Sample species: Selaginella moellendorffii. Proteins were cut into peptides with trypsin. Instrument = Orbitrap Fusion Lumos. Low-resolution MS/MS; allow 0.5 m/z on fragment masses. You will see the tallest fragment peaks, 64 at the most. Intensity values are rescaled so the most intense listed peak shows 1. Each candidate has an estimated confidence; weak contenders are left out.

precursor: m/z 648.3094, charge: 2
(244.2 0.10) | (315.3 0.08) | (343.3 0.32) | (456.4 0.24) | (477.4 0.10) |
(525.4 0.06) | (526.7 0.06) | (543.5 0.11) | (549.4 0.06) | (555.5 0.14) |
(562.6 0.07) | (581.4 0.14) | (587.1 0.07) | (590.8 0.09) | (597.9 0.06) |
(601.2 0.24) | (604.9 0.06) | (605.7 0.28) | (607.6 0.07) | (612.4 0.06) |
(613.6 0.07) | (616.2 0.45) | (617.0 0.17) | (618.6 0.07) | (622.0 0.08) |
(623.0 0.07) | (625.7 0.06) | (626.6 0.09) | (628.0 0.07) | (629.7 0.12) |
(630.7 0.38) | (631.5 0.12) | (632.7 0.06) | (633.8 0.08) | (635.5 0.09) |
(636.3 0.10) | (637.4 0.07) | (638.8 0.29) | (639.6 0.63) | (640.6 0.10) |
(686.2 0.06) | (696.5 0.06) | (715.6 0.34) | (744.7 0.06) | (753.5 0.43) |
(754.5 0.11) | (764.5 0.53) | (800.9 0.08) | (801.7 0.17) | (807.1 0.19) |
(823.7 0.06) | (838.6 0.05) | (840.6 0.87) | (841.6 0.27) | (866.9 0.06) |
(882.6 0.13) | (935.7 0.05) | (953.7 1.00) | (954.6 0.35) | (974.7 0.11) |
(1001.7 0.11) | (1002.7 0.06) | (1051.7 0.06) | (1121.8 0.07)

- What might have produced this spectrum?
  DAGVISGM(ox)NIM(ox)R
Probability: 99%
Next best: nothing close

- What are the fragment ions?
  244.2 is b3, 315.3 is a4, 343.3 is b4, 456.4 is b5, 477.4 is y8^2, 525.4 is b6-H2O, 543.5 is b6, 549.4 is y4, 555.5 is y10^2, 639.6 is precursor-H2O^2, 696.5 is y5, 753.5 is y6, 754.5 is y6 13C, 840.6 is y7, 841.6 is y7 13C, 935.7 is y8-H2O, 953.7 is y8, 954.6 is y8 13C, 974.7 is b10, 1121.8 is b11

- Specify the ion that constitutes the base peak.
  m/z 953.7, ion y8, the last 8 residues (ISGMNIMR), charge 1+.